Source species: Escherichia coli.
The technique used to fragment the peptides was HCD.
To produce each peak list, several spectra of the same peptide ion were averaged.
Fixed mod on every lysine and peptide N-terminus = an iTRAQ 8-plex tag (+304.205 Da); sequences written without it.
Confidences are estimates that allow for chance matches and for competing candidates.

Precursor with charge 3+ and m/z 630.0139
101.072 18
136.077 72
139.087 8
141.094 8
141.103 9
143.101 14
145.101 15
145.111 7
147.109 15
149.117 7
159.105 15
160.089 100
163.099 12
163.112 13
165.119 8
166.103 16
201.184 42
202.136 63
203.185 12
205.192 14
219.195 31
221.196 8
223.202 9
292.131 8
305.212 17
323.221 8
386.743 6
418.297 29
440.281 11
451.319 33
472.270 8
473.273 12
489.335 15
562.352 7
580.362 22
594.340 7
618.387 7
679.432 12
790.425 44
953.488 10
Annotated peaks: [(451.319, "y1 +K"), (580.362, "y2 +E"), (679.432, "y3 +V"), (418.297, "b1 +L"), (489.335, "b2 +A"), (790.425, "b5 +EGD"), (953.488, "b6 +Y"), (562.352, "y2-H2O"), (101.072, "imm Q"), (136.077, "imm Y"), (305.212, "tag ion")]
Top candidate: LAEGDYQQVEK [almost certain]
Calculated monoisotopic mass: 1887.0199 Da; Share of listed intensity explained: 36%; Cleavages seen: 7 of 10